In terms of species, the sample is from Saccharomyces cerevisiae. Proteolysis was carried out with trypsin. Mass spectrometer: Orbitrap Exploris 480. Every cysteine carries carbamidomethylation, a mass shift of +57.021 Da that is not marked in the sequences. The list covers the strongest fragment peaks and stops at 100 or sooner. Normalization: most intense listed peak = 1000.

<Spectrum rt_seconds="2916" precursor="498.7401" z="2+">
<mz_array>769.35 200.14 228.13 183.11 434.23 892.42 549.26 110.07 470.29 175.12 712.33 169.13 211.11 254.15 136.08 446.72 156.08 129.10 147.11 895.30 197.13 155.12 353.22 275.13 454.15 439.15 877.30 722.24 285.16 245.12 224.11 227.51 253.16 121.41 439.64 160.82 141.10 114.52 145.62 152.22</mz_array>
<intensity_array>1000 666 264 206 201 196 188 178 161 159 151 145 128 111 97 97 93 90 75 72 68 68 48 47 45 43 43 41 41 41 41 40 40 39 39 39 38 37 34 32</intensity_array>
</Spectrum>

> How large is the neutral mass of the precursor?
995.466 Da, obtained as 2 × (m/z − 1.00728).

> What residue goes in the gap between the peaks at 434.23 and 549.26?
gap=115.03; residue=aspartate (D); residue mass=115.03

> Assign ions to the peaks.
{"y(7)": 769.35, "a(2)": 200.14, "b(2)": 228.13, "y(4)": 434.23, "y(5)": 549.26, "y(1)": 175.12, "y(6)": 712.33, "b(2)-NH3": 211.11, "imm. Y": 136.08, "b(3)": 285.16, "y(2)-NH3": 245.12}

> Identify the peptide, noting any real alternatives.
NLGYDTASR
Est. probability: 99%
Alternative assignments: none

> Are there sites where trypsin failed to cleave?
None.

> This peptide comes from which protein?
Mitochondrial phosphate carrier protein (MIR1, P23641), residues 104 to 112.

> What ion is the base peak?
m/z 769.35, ion y(7), the last 7 residues (GYDTASR), charge 1+.

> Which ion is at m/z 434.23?
What appears at m/z 434.23 is y(4), namely the last 4 residues (TASR), charge 1+.